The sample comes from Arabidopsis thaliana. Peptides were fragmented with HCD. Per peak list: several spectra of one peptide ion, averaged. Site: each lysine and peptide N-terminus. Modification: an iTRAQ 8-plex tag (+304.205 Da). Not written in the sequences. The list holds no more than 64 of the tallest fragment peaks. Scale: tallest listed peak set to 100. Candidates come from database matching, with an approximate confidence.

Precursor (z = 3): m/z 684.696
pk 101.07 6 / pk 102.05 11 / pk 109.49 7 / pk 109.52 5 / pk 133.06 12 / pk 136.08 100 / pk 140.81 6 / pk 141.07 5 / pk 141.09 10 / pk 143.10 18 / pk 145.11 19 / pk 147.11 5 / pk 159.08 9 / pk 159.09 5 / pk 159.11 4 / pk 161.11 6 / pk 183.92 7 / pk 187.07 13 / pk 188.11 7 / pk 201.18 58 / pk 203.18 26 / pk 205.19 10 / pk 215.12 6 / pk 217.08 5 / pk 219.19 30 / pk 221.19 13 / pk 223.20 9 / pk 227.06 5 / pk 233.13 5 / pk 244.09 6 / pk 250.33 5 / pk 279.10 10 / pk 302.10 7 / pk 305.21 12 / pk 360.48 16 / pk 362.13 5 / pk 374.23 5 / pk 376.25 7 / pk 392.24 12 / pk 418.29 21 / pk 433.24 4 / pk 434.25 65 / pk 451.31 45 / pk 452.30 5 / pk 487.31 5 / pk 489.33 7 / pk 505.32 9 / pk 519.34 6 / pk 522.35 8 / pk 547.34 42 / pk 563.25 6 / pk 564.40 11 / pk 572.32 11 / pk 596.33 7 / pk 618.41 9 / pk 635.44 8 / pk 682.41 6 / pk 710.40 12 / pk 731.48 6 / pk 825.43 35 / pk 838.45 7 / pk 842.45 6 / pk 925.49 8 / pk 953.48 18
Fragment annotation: y1 +K 451.31, y2 +L 564.40, y3 +A 635.44, b1 +E 434.25, b2 +I 547.34, b3 +Y 710.40, b4 +D 825.43, b5 +Q 953.48, y3-NH3 618.41, a2 519.34, a3 682.41, a5 925.49, internal-GE-CO 159.08, internal-GE 187.07, internal-DQ 244.09, internal-YD 279.10, internal-GED 302.10, imm. Q 101.07, imm. E 102.05, imm. Y 136.08, whole tag 305.21
Peptide call: EIYDQYGEDALK (confidence 0.99)
Mods: only the fixed ones | Elemental formula: C78[13C]14H142N20[15N]2O30 | Calculated mass: 2051.0673 Da | Intensity explained: 50% | Bond coverage: 8 of 11 | Order not fixed by the main ion series: Y6-D9